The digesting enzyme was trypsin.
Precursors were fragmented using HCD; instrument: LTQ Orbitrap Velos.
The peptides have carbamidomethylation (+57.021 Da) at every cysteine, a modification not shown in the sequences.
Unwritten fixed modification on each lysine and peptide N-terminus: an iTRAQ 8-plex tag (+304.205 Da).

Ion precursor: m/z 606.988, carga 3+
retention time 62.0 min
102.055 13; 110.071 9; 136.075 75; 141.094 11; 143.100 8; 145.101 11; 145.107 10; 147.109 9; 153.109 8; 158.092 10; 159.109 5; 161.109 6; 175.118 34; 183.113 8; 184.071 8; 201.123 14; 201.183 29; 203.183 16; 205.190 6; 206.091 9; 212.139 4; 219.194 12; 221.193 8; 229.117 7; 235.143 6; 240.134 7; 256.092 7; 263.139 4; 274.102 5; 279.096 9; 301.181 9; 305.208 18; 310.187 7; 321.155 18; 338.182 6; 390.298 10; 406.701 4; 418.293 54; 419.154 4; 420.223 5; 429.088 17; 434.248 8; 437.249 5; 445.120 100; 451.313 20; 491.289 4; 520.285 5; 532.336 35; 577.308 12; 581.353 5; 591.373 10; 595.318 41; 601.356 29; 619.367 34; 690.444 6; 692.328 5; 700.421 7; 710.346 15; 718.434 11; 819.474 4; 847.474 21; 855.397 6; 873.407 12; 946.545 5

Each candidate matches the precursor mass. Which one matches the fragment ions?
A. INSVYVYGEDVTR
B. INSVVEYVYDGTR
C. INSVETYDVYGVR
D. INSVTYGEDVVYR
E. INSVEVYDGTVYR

Option E.

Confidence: very strong
Fragment assignments: 175.118 [y(1)] | 338.182 [y(2)] | 437.249 [y(3)] | 595.318 [y(5)] | 710.346 [y(6)] | 873.407 [y(7)] | 418.293 [b(1)] | 532.336 [b(2)] | 619.367 [b(3)] | 718.434 [b(4)] | 847.474 [b(5)] | 946.545 [b(6)] | 158.092 [y(1)-NH3] | 321.155 [y(2)-NH3] | 420.223 [y(3)-NH3] | 520.285 [y(4)-H2O] | 577.308 [y(5)-H2O] | 692.328 [y(6)-H2O] | 855.397 [y(7)-H2O] | 601.356 [b(3)-H2O] | 700.421 [b(4)-H2O] | 390.298 [a(1)] | 591.373 [a(3)] | 690.444 [a(4)] | 819.474 [a(5)] | 183.113 [TV-H2O internal] | 201.123 [TV internal] | 229.117 [VE internal] | 235.143 [VY-CO internal] | 256.092 [DGT-H2O internal] | 263.139 [VY internal] | 274.102 [DGT internal] | 279.096 [YD internal] | 102.055 [Imm-E] | 136.075 [Imm-Y] | 305.208 [tag ion]